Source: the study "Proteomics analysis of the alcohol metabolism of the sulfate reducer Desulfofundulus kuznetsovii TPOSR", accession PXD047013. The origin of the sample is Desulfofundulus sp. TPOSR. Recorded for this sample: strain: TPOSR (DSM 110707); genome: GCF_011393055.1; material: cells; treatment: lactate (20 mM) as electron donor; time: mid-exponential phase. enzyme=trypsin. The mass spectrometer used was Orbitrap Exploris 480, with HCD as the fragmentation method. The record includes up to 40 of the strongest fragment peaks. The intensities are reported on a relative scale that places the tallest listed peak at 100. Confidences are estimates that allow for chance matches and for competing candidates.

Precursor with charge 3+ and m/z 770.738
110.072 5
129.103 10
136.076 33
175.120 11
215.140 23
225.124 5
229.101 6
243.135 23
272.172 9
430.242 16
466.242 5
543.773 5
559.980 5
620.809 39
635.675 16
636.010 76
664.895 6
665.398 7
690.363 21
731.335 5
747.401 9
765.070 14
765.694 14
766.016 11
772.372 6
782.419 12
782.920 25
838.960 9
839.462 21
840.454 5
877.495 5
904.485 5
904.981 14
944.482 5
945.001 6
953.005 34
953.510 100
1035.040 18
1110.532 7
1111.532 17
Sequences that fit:
* ELYPMIAQKYQTTPSRVER: 0.90
Modified residues: none
Monoisotopic mass: 2309.1838 Da
Cleavages seen: 6 of 18
Neutral mass: 2309.192 Da
Peak annotations: 136.076 [immonium Y]; 175.120 [y1]; 215.140 [a2]; 225.124 [b2-H2O]; 243.135 [b2]; 635.675 [y16+++]; 782.419 [y13++]; 838.960 [y14++]; 904.485 [y15++]; 953.005 [y16++]